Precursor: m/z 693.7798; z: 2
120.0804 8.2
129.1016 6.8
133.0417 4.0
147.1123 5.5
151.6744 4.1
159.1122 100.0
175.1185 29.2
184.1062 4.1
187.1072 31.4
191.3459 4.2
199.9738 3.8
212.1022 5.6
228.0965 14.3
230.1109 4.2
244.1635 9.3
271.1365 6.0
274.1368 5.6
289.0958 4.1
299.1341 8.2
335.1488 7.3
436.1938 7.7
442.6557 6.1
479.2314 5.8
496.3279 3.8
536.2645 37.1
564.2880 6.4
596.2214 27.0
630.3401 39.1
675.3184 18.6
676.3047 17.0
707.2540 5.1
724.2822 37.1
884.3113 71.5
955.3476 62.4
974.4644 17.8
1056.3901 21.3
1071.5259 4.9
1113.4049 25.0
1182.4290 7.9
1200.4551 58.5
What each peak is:
133.04 → Imm-C(cam)
159.11 → a2
175.12 → y1
187.11 → b2
212.10 → internal GTA-H2O
230.11 → internal GTA
274.14 → b3
289.10 → internal C[+57.0215]Q
335.15 → y2
436.19 → y3
442.66 → y6 2+
596.22 → y4
707.25 → y5-NH3
724.28 → y5
884.31 → y6
955.35 → y7
1056.39 → y8
1113.40 → y9
1182.43 → y10-H2O
1200.46 → y10
Proposed peptide: SVSGTAC[+57.0215]QC[+57.0215]TC[+57.0215]R (prob. 0.99)
Formula: C50H87N19O21S3
Calculated monoisotopic mass: 1385.5486 Da
Error: -2.6 ppm
Intensity explained: 70%
Backbone bonds with an ion: 10 of 11
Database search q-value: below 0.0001
Measured neutral mass: 1385.545 Da
Residues whose order the peaks leave open: S1-V2

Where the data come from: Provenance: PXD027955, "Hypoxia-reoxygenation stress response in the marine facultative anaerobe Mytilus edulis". Taxon: Mytilus edulis. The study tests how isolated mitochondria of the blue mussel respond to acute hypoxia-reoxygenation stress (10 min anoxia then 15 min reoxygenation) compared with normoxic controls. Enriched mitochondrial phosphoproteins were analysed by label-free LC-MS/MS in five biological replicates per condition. Experimental condition: material: digestive gland mitochondria; extract: phosphoprotein enrichment; treatment: normoxic control. Proteins were subjected to digestion with trypsin. Measurements were performed with Q Exactive as the instrument.